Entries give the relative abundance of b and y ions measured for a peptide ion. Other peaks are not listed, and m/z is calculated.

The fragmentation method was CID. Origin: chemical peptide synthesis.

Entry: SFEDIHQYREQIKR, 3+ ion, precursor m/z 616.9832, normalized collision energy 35
{175.119, 1} <y1>
{235.108, 6} <b2>
{303.214, 1} <y2>
{337.203, 1} <y5++>
{364.150, 1} <b3>
{365.164, 1} <b6++>
{415.254, 3} <y6++>
{416.298, 1} <y3>
{429.193, 1} <b7++>
{479.177, 6} <b4>
{496.785, 11} <y7++>
{544.357, 2} <y4>
{560.815, 19} <y8++>
{592.261, 2} <b5>
{629.344, 24} <y9++>
{653.297, 1} <b10++>
{673.399, 2} <y5>
{685.886, 17} <y10++>
{717.326, 3} <b11++>
{729.320, 3} <b6>
{743.400, 44} <y11++>
{773.868, 5} <b12++>
{807.921, 100} <y12++>
{829.500, 2} <y6>
{837.915, 10} <b13++>
{857.379, 3} <b7>
{881.455, 2} <y13++>
{992.564, 1} <y7>
{1020.442, 1} <b8>
{1120.622, 1} <y8>
{1176.543, 1} <b9>
{1305.586, 1} <b10>
{1433.644, 1} <b11>
{1546.729, 1} <b12>

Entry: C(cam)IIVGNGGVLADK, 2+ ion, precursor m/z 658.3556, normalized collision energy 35
{262.140, 7} <y2>
{274.122, 1} <b2>
{333.177, 6} <y3>
{387.206, 3} <b3>
{387.211, 3} <y8++>
{446.261, 12} <y4>
{465.256, 3} <y10++>
{521.798, 100} <y11++>
{543.296, 4} <b5>
{545.329, 17} <y5>
{578.340, 2} <y12++>
{602.351, 7} <y6>
{714.360, 1} <b7>
{773.415, 21} <y8>
{830.437, 93} <y9>
{870.450, 2} <b9>
{929.505, 68} <y10>
{983.534, 4} <b10>
{1042.589, 31} <y11>
{1054.571, 9} <b11>
{1169.598, 16} <b12>

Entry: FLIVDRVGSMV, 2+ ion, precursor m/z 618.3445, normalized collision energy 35
{249.127, 7} <y2>
{261.160, 45} <b2>
{336.159, 6} <y3>
{374.244, 27} <b3>
{393.180, 8} <y4>
{422.258, 1} <b7++>
{450.769, 1} <b8++>
{473.312, 12} <b4>
{488.268, 22} <y9++>
{492.249, 11} <y5>
{494.285, 11} <b9++>
{544.810, 2} <y10++>
{559.805, 100} <b10++>
{588.339, 7} <b5>
{648.350, 10} <y6>
{744.440, 24} <b6>
{763.377, 48} <y7>
{843.509, 38} <b7>
{862.445, 99} <y8>
{900.530, 22} <b8>
{975.529, 94} <y9>
{987.562, 23} <b9>
{1088.613, 2} <y10>
{1118.603, 8} <b10>

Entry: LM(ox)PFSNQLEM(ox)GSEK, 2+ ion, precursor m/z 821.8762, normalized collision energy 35
{261.127, 3} <b2>
{276.155, 1} <y2>
{358.180, 1} <b3>
{363.187, 1} <y3>
{405.189, 1} <y7++>
{420.209, 1} <y4>
{469.218, 1} <y8++>
{505.248, 1} <b4>
{526.240, 1} <y9++>
{567.244, 3} <y5>
{592.280, 1} <b5>
{643.290, 1} <y11++>
{691.816, 100} <y12++>
{696.287, 3} <y6>
{706.323, 1} <b6>
{765.334, 4} <y13++>
{809.371, 2} <y7>
{834.381, 1} <b7>
{937.430, 2} <y8>
{947.466, 1} <b8>
{1051.472, 4} <y9>
{1076.508, 1} <b9>
{1138.505, 7} <y10>
{1223.543, 1} <b10>
{1280.565, 1} <b11>
{1285.573, 1} <y11>
{1367.597, 1} <b12>
{1382.626, 35} <y12>
{1496.640, 1} <b13>

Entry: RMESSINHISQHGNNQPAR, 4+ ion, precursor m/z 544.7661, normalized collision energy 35
{172.108, 1} <y3++>
{175.119, 8} <y1>
{209.099, 1} <b3++>
{236.137, 1} <y4++>
{246.156, 2} <y2>
{288.149, 2} <b2>
{293.159, 2} <y5++>
{296.131, 1} <b5++>
{298.483, 1} <y8+++>
{319.152, 1} <b8+++>
{341.169, 2} <y9+++>
{343.209, 59} <y3>
{350.180, 1} <y6++>
{370.180, 4} <y10+++>
{378.691, 8} <y7++>
{385.857, 1} <b10+++>
{409.695, 1} <b7++>
{417.191, 8} <b3>
{428.544, 1} <b11+++>
{447.220, 24} <y8++>
{453.561, 29} <y12+++>
{471.267, 15} <y4>
{474.230, 46} <b12+++>
{478.224, 94} <b8++>
{491.575, 19} <y13+++>
{493.237, 31} <b13+++>
{504.223, 5} <b4>
{511.250, 4} <y9++>
{531.251, 50} <b14+++>
{534.766, 37} <b9++>
{554.766, 53} <y10++>
{569.266, 38} <b15+++>
{578.282, 13} <b10++>
{585.310, 27} <y5>
{587.291, 11} <y16+++>
{591.255, 24} <b5>
{611.308, 100} <y11++>
{611.952, 100} <b16+++>
{630.305, 2} <y17+++>
{642.312, 18} <b11++>
{644.303, 4} <b17+++>
{667.982, 6} <b18+++>
{673.985, 5} <y18+++>
{679.837, 37} <y12++>
{699.353, 25} <y6>
{704.340, 25} <b6>
{710.841, 17} <b12++>
{736.859, 28} <y13++>
{739.352, 15} <b13++>
{756.375, 51} <y7>
{793.401, 1} <y14++>
{796.373, 6} <b14++>
{818.383, 44} <b7>
{836.917, 1} <y15++>
{853.395, 5} <b15++>
{880.433, 2} <y16++>
{893.434, 6} <y8>
{917.424, 5} <b16++>
{944.954, 2} <y17++>
{955.441, 6} <b8>
{1001.469, 1} <b18++>
{1010.474, 1} <y18++>
{1021.492, 1} <y9>
{1068.526, 2} <b9>
{1108.524, 3} <y10>
{1155.557, 1} <b10>
{1221.608, 1} <y11>
{1283.616, 1} <b11>

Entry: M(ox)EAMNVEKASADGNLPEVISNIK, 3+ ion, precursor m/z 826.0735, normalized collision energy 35
{260.197, 2} <y2>
{277.085, 1} <b2>
{337.216, 1} <y6++>
{348.122, 1} <b3>
{374.240, 4} <y3>
{450.263, 15} <y8++>
{461.272, 11} <y4>
{475.210, 1} <b8++>
{479.163, 3} <b4>
{506.806, 3} <y9++>
{510.728, 3} <b9++>
{554.244, 3} <b10++>
{574.356, 8} <y5>
{589.763, 3} <b11++>
{592.338, 2} <y11++>
{593.206, 3} <b5>
{647.276, 7} <b12++>
{649.851, 3} <y12++>
{673.424, 16} <y6>
{675.787, 6} <b13++>
{685.370, 4} <y13++>
{692.274, 8} <b6>
{732.808, 15} <b14++>
{764.404, 11} <y15++>
{789.350, 100} <b15++>
{828.452, 1} <y16++>
{837.877, 3} <b16++>
{899.520, 91} <y8>
{902.398, 3} <b17++>
{942.507, 4} <y18++>
{949.412, 4} <b8>
{951.932, 8} <b18++>
{999.529, 11} <y19++>
{1008.474, 14} <b19++>
{1012.604, 10} <y9>
{1020.449, 5} <b9>
{1051.990, 5} <b20++>
{1065.049, 5} <y20++>
{1100.568, 9} <y21++>
{1107.481, 3} <b10>
{1109.012, 13} <b21++>
{1126.647, 6} <y10>
{1165.554, 9} <b22++>
{1178.518, 3} <b11>
{1183.668, 5} <y11>
{1293.545, 3} <b12>
{1298.695, 4} <y12>
{1350.566, 1} <b13>
{1369.732, 1} <y13>
{1456.764, 1} <y14>
{1464.609, 1} <b14>
{1577.693, 5} <b15>

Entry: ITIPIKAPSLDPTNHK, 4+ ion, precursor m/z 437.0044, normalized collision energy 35
{133.410, 1} <y3+++>
{147.113, 1} <y1>
{167.092, 1} <y4+++>
{199.443, 1} <y5+++>
{215.139, 13} <b2>
{250.135, 1} <y4++>
{275.480, 1} <y7+++>
{284.172, 1} <y2>
{298.661, 48} <y5++>
{304.491, 1} <y8+++>
{328.223, 2} <b3>
{333.731, 1} <b6++>
{336.842, 3} <y9+++>
{356.175, 4} <y6++>
{360.521, 4} <y10+++>
{369.250, 2} <b7++>
{398.215, 2} <y3>
{403.219, 2} <y11+++>
{412.717, 4} <y7++>
{425.276, 3} <b4>
{440.914, 1} <y12+++>
{456.233, 1} <y8++>
{461.292, 4} <b9++>
{473.265, 100} <y13+++>
{499.262, 3} <y4>
{504.759, 7} <y9++>
{510.959, 81} <y14+++>
{517.834, 2} <b10++>
{533.635, 1} <b15+++>
{538.360, 3} <b5>
{540.278, 5} <y10++>
{544.642, 21} <y15+++>
{575.348, 6} <b11++>
{596.315, 11} <y5>
{604.325, 3} <y11++>
{623.874, 1} <b12++>
{660.867, 2} <y12++>
{666.455, 1} <b6>
{674.398, 1} <b13++>
{709.394, 36} <y13++>
{711.342, 1} <y6>
{731.419, 1} <b14++>
{737.492, 1} <b7>
{816.459, 1} <y15++>
{824.426, 2} <y7>
{834.545, 1} <b8>
{911.458, 1} <y8>
{921.577, 1} <b9>
{1008.511, 1} <y9>
{1034.661, 1} <b10>
{1079.548, 1} <y10>
{1149.688, 1} <b11>

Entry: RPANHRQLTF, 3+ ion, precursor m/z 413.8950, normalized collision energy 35
{127.584, 1} <b2++>
{163.103, 1} <b3++>
{166.086, 23} <y1>
{220.124, 1} <b4++>
{254.161, 1} <b2>
{267.134, 13} <y2>
{288.654, 3} <b5++>
{325.198, 17} <b3>
{332.692, 1} <y5++>
{366.704, 10} <b6++>
{380.218, 1} <y3>
{401.222, 2} <y6++>
{430.734, 12} <b7++>
{439.241, 4} <b4>
{458.243, 1} <y7++>
{487.276, 57} <b8++>
{508.277, 2} <y4>
{537.799, 100} <b9++>
{542.288, 1} <y9++>
{576.300, 1} <b5>
{664.378, 4} <y5>
{732.401, 1} <b6>
{801.437, 1} <y6>
{915.480, 1} <y7>
{986.517, 1} <y8>